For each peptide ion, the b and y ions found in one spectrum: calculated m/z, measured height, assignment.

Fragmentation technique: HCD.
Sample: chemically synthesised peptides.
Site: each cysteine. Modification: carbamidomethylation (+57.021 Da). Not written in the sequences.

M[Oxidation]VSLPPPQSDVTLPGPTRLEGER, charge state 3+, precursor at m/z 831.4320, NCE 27
-----
175.119, int 1 = y1
247.111, int 16 = b2
334.143, int 9 = b3
447.227, int 4 = b4
544.280, int 1 = b5
556.296, int 1 = y10^2
712.896, int 1 = y13^2
813.926, int 1 = y15^2
926.482, int 3 = y17^2
945.493, int 1 = b18^2
975.008, int 10 = y18^2
1002.035, int 1 = b19^2
1023.534, int 100 = y19^2
1080.076, int 7 = y20^2
1111.585, int 1 = y10
1123.592, int 21 = y21^2
1167.571, int 1 = b11
1173.127, int 1 = y22^2
1424.786, int 1 = y13
-----

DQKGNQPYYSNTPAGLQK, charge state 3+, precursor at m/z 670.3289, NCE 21
-----
244.093, int 3 = b2
307.187, int 3 = y6^2
336.159, int 2 = b6^2
357.711, int 2 = y7^2
384.685, int 6 = b7^2
466.217, int 11 = b8^2
547.749, int 8 = b9^2
591.265, int 2 = b10^2
613.367, int 23 = y6
648.286, int 3 = b11^2
669.838, int 100 = y12^2
671.311, int 27 = b6
698.810, int 15 = b12^2
714.414, int 9 = y7
828.457, int 6 = y8
883.447, int 3 = y16^2
915.489, int 16 = y9
931.427, int 7 = b8
1078.553, int 14 = y10
1094.490, int 4 = b9
-----

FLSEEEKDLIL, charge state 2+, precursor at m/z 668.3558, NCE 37
-----
132.102, int 51 = y1
245.186, int 29 = y2
261.160, int 87 = b2
348.192, int 17 = b3
432.211, int 2 = b7^2
477.234, int 7 = b4
489.724, int 6 = b8^2
601.392, int 16 = y5
606.277, int 9 = b5
730.435, int 6 = y6
735.320, int 14 = b6
859.477, int 4 = y7
863.415, int 9 = b7
978.441, int 100 = b8
988.520, int 1 = y8
1075.552, int 8 = y9
1091.526, int 36 = b9
1204.610, int 1 = b10
-----

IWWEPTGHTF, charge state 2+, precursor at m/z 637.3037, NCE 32
-----
166.086, int 8 = y1
267.134, int 4 = y2
300.171, int 54 = b2
330.161, int 4 = y6^2
404.193, int 11 = y3
461.214, int 9 = y4
486.250, int 9 = b3
487.722, int 1 = y8^2
562.262, int 6 = y5
580.762, int 1 = y9^2
615.293, int 3 = b4
659.315, int 100 = y6
788.357, int 13 = y7
974.437, int 39 = y8
1160.516, int 5 = y9
-----

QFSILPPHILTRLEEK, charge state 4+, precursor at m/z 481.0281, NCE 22
-----
147.113, int 1 = y1
276.134, int 6 = b2
380.224, int 1 = y9^3
412.575, int 3 = y10^3
444.926, int 100 = y11^3
482.621, int 62 = y12^3
501.303, int 4 = y8^2
520.315, int 3 = y13^3
549.319, int 11 = b14^3
549.326, int 11 = y14^3
569.833, int 5 = y9^2
589.334, int 1 = b5
598.349, int 1 = y15^3
618.359, int 32 = y10^2
666.885, int 47 = y11^2
723.427, int 20 = y12^2
779.969, int 1 = y13^2
-----

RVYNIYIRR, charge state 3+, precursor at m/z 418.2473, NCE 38
-----
166.114, int 1 = y2^2
175.119, int 88 = y1
222.656, int 4 = y3^2
256.177, int 28 = b2
267.145, int 1 = b4^2
304.187, int 7 = y4^2
331.220, int 5 = y2
360.729, int 4 = y5^2
417.751, int 6 = y6^2
419.240, int 51 = b3
444.304, int 10 = y3
499.283, int 18 = y7^2
533.283, int 100 = b4
539.811, int 3 = b8^2
548.817, int 27 = y8^2
607.367, int 11 = y4
646.367, int 15 = b5
720.452, int 2 = y5
809.430, int 5 = b6
834.494, int 2 = y6
922.515, int 3 = b7
997.558, int 1 = y7
-----

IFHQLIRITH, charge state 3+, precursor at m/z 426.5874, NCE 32
-----
156.077, int 85 = y1
261.160, int 5 = b2
320.200, int 2 = y5^2
370.208, int 3 = y3
376.742, int 6 = y6^2
398.219, int 9 = b3
440.772, int 42 = y7^2
454.777, int 4 = b7^2
509.301, int 87 = y8^2
526.310, int 14 = y4
582.835, int 20 = y9^2
639.394, int 28 = y5
752.478, int 67 = y6
880.536, int 100 = y7
-----

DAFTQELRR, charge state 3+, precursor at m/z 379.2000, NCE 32
-----
175.119, int 52 = y1
187.071, int 17 = b2
222.656, int 15 = y3^2
287.177, int 4 = y4^2
331.220, int 1 = y2
334.140, int 2 = b3
351.206, int 19 = y5^2
401.730, int 100 = y6^2
444.304, int 4 = y3
475.264, int 95 = y7^2
510.783, int 9 = y8^2
573.347, int 5 = y4
701.405, int 3 = y5
802.453, int 1 = y6
-----